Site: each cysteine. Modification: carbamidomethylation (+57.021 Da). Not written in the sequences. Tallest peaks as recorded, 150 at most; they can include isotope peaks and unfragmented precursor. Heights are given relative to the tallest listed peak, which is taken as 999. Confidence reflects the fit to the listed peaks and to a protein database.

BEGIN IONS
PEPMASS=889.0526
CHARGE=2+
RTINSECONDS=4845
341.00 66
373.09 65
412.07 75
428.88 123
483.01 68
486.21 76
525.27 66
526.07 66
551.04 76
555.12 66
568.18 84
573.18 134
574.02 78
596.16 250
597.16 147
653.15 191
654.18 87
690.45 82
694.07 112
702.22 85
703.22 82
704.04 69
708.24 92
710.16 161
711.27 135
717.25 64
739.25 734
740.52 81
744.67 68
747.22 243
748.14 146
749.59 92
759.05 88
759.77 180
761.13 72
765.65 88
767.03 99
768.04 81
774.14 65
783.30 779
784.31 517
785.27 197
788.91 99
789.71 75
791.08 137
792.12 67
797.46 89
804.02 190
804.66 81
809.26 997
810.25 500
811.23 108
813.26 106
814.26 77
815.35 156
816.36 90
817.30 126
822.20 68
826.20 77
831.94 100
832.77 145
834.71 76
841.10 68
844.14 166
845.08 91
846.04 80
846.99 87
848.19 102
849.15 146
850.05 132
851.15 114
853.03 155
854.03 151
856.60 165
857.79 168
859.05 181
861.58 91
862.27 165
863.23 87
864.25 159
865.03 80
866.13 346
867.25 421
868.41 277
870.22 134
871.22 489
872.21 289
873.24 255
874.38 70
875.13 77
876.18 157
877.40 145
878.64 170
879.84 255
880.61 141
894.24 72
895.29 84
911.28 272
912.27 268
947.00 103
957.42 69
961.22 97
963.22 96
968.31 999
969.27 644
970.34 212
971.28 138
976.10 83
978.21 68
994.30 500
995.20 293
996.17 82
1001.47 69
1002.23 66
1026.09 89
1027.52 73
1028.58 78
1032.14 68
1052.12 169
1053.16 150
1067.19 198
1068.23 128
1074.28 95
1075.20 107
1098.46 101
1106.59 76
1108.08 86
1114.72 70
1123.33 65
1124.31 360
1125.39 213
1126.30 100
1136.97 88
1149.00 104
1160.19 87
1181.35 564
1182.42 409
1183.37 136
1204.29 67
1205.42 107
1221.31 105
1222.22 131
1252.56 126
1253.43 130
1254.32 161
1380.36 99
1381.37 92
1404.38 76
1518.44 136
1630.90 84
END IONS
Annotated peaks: 373.09 y3 | 486.21 y4 | 573.18 y5 | 783.30 y7 | 911.28 y8 | 968.31 y9 | 1124.31 y11 | 1181.35 y12 | 1252.56 y13 | 747.22 y16^2+ | 596.16 b7 | 653.15 b8 | 710.16 b9 | 809.26 b10 | 866.13 b11 | 994.30 b12 | 1204.29 b14 | 555.12 y5-18 | 894.24 y8-17 | 848.19 b11-18 | 1074.28 b13-17 | 568.18 a7 | 879.84 precursor-18^2+ | 654.18 b8 isotope | 810.25 b10 isotope | 969.27 y9 isotope | 995.20 b12 isotope | 1125.39 y11 isotope | 1182.42 y12 isotope
First choice: VAILGAAGGVGQPLSLLIK 99%
PTMs: none
Chemical formula: C82H145N21O22
Monoisotopic mass: 1776.0873 Da
Error: +1.9 ppm
Explained intensity: 37%
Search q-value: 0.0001
Residues whose order the peaks leave open: V1-I3, L4-A6, P13-L14, L17-K19

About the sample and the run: The protein sample was treated with trypsin for digestion. The spectra were recorded with CID fragmentation. Fragment masses are of low resolution, good to about 0.5 m/z.